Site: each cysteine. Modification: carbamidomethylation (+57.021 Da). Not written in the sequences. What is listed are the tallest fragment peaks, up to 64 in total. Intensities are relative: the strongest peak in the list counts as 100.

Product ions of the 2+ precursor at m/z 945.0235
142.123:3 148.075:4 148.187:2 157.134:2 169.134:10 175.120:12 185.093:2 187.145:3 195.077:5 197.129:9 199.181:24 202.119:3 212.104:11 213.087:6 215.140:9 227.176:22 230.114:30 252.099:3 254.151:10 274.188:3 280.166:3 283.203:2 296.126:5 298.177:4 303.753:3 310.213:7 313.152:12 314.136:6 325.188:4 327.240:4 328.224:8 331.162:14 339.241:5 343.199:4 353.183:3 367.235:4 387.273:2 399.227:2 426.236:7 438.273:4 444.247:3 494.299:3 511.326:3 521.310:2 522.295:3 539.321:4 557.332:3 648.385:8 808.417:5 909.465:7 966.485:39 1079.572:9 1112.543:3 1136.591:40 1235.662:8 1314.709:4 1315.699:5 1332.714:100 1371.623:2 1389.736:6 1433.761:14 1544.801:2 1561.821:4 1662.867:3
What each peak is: 175.120 [y1 +R] | 274.188 [y2 +V] | 387.273 [y3 +L] | 648.385 [y6 +GGF] | 808.417 [y7 +C] | 909.465 [y8 +T] | 966.485 [y9 +G] | 1079.572 [y10 +L] | 1136.591 [y11 +G] | 1235.662 [y12 +V] | 1332.714 [y13 +P] | 1433.761 [y14 +T] | 1561.821 [y15 +Q] | 1662.867 [y16 +T] | 227.176 [b2 +LL] | 328.224 [b3 +T] | 557.332 [b5 +QT] | 1314.709 [y13-H2O] | 1315.699 [y13-NH3] | 1544.801 [y15-NH3] | 310.213 [b3-H2O] | 438.273 [b4-H2O] | 539.321 [b5-H2O] | 199.181 [a2] | 169.134 [internal PV-CO] | 187.145 [internal LT-CO] | 197.129 [internal PV] | 202.119 [internal TQ-CO] | 212.104 [internal TQ-H2O] | 215.140 [internal LT] | 230.114 [internal TQ] | 254.151 [internal PVG] | 280.166 [internal TPV-H2O] | 298.177 [internal TPV] | 313.152 [internal TQT-H2O] | 325.188 [internal LTQ-H2O] | 331.162 [internal TQT] | 343.199 [internal LTQ] | 367.235 [internal PVGL] | 426.236 [internal QTPV] | 444.247 [internal LTQT]
Interpretation: LLTQTPVGLGTCGGFLVR (confidence 0.99)
Mods: only the fixed ones; Calculated monoisotopic mass: 1888.0241 Da; Precursor mass error: +4.4 ppm; Bond coverage: 14 of 17; From protein: Cathepsin G (CTSG, A0A5F5PKL6); Precursor neutral mass: 1888.032 Da; Peptide ends: one end was not made by the enzyme

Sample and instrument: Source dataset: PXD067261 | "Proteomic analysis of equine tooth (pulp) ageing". This one is from Equus caballus. The sample: material: dental pulp of cheek tooth; extract: guanidine hydrochloride extract. Proteolysis was carried out with trypsin. Instrument = Q Exactive HF.